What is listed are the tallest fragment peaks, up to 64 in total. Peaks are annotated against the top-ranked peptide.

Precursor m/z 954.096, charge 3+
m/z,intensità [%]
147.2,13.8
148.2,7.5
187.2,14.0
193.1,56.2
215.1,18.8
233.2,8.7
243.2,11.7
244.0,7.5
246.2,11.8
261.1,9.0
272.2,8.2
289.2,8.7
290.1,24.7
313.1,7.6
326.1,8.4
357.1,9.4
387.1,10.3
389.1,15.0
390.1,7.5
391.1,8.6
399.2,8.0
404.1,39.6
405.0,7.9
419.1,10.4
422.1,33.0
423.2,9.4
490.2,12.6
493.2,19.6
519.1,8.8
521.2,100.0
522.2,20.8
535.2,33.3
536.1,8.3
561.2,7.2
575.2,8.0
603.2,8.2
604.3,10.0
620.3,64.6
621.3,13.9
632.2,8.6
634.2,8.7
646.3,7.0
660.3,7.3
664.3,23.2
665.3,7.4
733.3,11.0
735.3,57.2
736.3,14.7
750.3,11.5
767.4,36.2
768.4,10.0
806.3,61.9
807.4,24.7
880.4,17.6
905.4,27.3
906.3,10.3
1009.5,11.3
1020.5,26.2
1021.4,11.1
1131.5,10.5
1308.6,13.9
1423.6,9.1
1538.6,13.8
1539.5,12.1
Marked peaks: y1+ at 147.2; a1+ at 193.1; y2+ at 246.2; b4++ at 261.1; b2-H2O+ at 290.1; b3-H2O+ or y7++ at 404.1; b3+ at 422.1; b3+ iso1 at 423.2; a4+ at 493.2; b4+ at 521.2; b4+ iso1 at 522.2; y4+ at 535.2; y4+ iso1 at 536.1; b5+ at 620.3; b5+ iso1 at 621.3; y5-H2O+ at 646.3; y5+ at 664.3; y5+ iso1 at 665.3; y6+ at 735.3; y6+ iso1 at 736.3; b6-NH3+ at 750.3; b6+ at 767.4; b6+ iso1 at 768.4; y7+ at 806.3; y7+ iso1 at 807.4; b7+ at 880.4; y8+ at 905.4; y8+ iso1 at 906.3; b8+ at 1009.5; y9+ at 1020.5; y9+ iso1 at 1021.4; y10-NH3+ at 1131.5; y11+ at 1308.6; y12+ at 1423.6; y13+ at 1538.6; y13+ iso1 at 1539.5
Candidate sequences: {"(+57.02)-YSNVVFLEVDVDDC(+57.02)QDVAAEC(+57.02)EVK": "likely, 75%"}

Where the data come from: Digestion: trypsin. Fragmentation by HCD. Fragment tolerance: 0.5 m/z.